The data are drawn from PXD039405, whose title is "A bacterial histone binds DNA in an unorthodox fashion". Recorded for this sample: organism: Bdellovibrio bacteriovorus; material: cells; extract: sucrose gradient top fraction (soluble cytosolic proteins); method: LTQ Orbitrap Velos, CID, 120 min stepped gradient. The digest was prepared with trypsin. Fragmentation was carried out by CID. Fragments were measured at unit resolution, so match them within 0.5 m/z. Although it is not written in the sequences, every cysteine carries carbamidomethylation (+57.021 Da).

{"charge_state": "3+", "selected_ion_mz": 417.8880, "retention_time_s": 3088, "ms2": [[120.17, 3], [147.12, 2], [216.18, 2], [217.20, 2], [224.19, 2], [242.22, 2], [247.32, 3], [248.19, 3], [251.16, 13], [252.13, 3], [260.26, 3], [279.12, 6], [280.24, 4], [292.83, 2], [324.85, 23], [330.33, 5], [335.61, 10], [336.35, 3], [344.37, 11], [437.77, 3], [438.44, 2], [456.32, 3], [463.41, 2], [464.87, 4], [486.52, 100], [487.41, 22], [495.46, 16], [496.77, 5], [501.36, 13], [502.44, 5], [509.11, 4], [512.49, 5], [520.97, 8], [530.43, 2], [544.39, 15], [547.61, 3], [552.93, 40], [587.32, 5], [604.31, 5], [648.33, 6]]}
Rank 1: FDRGQM(+15.99)IQLK, 99%
Molecular formula: C54H90N16O16S
Theoretical neutral mass: 1250.6441 Da
Precursor mass error: -1.6 ppm
Share of listed intensity explained: 35%
Bond coverage: 6 of 9
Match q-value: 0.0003
Protein: Peptide ABC transporter substrate-binding protein (B9G79_16565, A0A1Z3NDN3)
Order not shown by the fragments: R3-Q5, I7-Q8
Ions assigned: 552.93 is y9++; 324.85 is y5++; 495.46 is y8++; 501.36 is y4+; 251.16 is y4++; 648.33 is y5+; 604.31 is b5+; 496.77 is b8++; 502.44 is y4+ 13C; 260.26 is y2+; 147.12 is y1+